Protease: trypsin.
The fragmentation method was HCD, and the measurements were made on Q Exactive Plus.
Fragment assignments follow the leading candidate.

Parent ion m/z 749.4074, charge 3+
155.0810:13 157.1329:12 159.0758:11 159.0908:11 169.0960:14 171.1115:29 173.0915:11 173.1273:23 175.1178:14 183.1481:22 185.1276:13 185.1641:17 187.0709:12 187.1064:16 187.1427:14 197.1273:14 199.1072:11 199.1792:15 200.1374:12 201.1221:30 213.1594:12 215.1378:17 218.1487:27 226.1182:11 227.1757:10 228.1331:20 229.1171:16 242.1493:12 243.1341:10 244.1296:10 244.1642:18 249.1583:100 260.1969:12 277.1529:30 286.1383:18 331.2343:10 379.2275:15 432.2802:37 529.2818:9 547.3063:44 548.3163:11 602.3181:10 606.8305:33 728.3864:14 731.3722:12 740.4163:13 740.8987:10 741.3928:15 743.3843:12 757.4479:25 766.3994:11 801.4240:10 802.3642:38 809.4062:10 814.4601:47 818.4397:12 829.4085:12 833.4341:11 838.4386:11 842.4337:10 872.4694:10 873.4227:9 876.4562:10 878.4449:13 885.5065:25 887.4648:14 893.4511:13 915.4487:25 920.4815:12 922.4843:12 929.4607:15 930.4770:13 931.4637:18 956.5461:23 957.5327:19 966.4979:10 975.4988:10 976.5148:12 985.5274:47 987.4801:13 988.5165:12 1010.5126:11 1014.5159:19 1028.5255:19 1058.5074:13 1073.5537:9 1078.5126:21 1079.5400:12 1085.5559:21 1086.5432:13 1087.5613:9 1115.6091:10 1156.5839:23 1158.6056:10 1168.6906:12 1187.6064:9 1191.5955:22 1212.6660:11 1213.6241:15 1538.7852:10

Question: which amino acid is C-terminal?
Lysine, written K.

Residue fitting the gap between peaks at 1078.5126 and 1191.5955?
Taking the difference yields 113.0829, in agreement with leucine or isoleucine (L/I), residue mass 113.0841.

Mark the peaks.
218.1487 = y(2) +AK | 331.2343 = y(3) +I | 432.2802 = y(4) +T | 547.3063 = y(5) +D | 757.4479 = y(7) +PI | 379.2275 = y(7)++ | 814.4601 = y(8) +G | 885.5065 = y(9) +A | 956.5461 = y(10) +A | 1168.6906 = y(12) +LV | 985.5274 = y(20)++ | 277.1529 = b(2) +YL | 876.4562 = b(8) | 1078.5126 = b(10) +SN[Deamidated] | 1191.5955 = b(11) +L | 200.1374 = y(2)-H2O | 201.1221 = y(2)-NH3 | 740.4163 = y(7)-NH3 | 976.5148 = y(20)-H2O++ | 249.1583 = a(2) | 226.1182 = int(AGP) | 242.1493 = int(VAA)

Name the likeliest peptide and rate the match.
YLGSEGIRSN[Deamidated]LVAAGPIDTIAK
How sure: very likely
Alternatives: none in contention